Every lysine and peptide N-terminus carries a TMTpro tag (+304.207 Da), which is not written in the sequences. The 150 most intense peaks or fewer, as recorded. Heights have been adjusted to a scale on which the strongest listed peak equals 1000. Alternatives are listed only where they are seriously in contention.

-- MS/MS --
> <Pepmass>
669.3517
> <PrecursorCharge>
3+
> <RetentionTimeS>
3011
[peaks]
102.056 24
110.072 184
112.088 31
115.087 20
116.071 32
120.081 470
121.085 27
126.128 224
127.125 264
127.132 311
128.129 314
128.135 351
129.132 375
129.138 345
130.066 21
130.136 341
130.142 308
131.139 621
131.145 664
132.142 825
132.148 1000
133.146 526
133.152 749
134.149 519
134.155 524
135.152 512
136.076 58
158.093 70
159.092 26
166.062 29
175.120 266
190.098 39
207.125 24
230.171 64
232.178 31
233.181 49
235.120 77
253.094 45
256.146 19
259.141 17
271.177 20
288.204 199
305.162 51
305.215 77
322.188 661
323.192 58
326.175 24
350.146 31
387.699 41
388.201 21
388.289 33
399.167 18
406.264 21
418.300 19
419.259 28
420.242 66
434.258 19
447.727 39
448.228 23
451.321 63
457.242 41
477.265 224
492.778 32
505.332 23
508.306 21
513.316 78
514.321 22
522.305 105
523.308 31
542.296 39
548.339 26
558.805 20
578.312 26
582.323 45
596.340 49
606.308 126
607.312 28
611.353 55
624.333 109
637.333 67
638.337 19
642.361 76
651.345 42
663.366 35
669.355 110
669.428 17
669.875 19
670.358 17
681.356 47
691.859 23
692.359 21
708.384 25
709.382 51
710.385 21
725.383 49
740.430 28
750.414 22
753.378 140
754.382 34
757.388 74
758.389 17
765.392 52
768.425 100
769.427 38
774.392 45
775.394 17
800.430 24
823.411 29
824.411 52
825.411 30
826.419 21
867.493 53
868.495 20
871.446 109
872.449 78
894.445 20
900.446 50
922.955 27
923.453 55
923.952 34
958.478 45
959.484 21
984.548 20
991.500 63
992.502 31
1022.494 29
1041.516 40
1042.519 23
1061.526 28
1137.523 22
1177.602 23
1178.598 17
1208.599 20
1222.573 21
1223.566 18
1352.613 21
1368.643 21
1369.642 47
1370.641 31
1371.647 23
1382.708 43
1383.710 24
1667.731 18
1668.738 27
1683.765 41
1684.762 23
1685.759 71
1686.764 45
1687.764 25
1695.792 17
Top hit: GDFPWDDKDFR - 0.99
Modifications: only the fixed ones | Elemental formula: C80[13C]14H134N18[15N]4O26 | Monoisotopic mass: 2005.0191 Da | Precursor error: +7.1 ppm | Intensity explained: 72% | Bonds covered: 6 of 10 | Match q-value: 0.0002
Ion assignments: [(112.088, "R-17 immonium"), (120.081, "F immonium"), (121.085, "F immonium isotope"), (126.128, "reporter ion"), (127.125, "reporter ion"), (127.132, "reporter ion"), (128.129, "reporter ion"), (128.135, "reporter ion"), (129.132, "reporter ion"), (129.138, "reporter ion"), (130.136, "reporter ion"), (130.142, "reporter ion"), (131.139, "reporter ion"), (131.145, "reporter ion"), (132.142, "reporter ion"), (132.148, "reporter ion"), (133.146, "reporter ion"), (133.152, "reporter ion"), (134.149, "reporter ion"), (134.155, "reporter ion"), (135.152, "reporter ion"), (158.093, "y1-17"), (159.092, "W immonium"), (175.120, "y1"), (305.162, "y2-17"), (305.215, "intact tag"), (322.188, "y2"), (323.192, "y2 isotope"), (399.167, "internal PWD"), (477.265, "b2"), (492.778, "y5^2"), (596.340, "a3"), (624.333, "b3"), (663.366, "internal DDK"), (691.859, "y8^2"), (692.359, "y8^2 isotope"), (765.392, "y9^2"), (984.548, "y5"), (1022.494, "b6"), (1061.526, "internal PWDDKD"), (1137.523, "b7"), (1382.708, "y8"), (1383.710, "y8 isotope")]

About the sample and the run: Material from Mus musculus was analysed. The study examines how protein solubility changes in mouse liver with age, profiling soluble and insoluble (insolubilome) protein fractions. Liver tissue fractions from mice of different ages were TMT 18-plex labelled, pooled and fractionated, so each run holds all conditions. Digest: trypsin. The mass spectrometer used was Orbitrap Exploris 480, with HCD as the fragmentation method.